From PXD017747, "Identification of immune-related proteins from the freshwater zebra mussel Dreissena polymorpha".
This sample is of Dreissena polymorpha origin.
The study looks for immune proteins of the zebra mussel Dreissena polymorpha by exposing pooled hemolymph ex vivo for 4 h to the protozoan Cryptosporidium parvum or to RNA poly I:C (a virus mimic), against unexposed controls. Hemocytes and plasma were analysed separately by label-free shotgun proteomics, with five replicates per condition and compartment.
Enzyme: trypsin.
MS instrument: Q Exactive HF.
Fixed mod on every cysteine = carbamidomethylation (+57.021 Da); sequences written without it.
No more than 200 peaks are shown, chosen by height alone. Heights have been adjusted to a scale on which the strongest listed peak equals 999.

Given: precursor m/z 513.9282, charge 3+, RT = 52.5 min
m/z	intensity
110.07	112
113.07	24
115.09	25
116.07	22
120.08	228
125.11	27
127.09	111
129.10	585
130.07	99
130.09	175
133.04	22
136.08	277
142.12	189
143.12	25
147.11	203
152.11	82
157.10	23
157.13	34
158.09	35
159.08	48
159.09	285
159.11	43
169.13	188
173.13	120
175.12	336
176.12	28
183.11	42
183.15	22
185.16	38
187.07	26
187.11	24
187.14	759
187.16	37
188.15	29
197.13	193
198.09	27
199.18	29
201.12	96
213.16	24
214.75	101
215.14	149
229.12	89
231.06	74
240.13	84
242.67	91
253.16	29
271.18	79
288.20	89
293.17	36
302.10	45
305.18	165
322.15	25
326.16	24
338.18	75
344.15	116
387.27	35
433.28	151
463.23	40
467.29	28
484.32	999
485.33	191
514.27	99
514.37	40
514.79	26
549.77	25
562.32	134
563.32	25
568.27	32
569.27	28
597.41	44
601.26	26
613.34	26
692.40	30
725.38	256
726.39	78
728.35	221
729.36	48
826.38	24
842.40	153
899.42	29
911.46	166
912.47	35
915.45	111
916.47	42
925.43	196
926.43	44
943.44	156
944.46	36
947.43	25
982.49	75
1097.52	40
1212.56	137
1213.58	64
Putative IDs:
* LTIDDAWYEKGTK (prob. 0.99)
Elemental formula: C70H106N16O23
Monoisotopic mass: 1538.7617 Da
Share of listed intensity explained: 42%
Bond coverage: 10 of 12
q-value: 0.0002
Species: Dreissena polymorpha
Peaks accounted for: 147.11 is y1, 305.18 is y3, 433.28 is y4, 562.32 is y5, 725.38 is y6, 911.46 is y7, 982.49 is y8, 1097.52 is y9, 1212.56 is y10, 215.14 is b2, 129.10 is y1-H2O, 130.09 is y1-NH3, 116.07 is y2-NH3^2, 197.13 is b2-H2O, 187.14 is a2, 302.10 is internal-DDA, 344.15 is internal-IDD, 136.08 is immonium Y, 159.09 is immonium W, 188.15 is a2 13C, 563.32 is y5 13C, 726.39 is y6 13C, 912.47 is y7 13C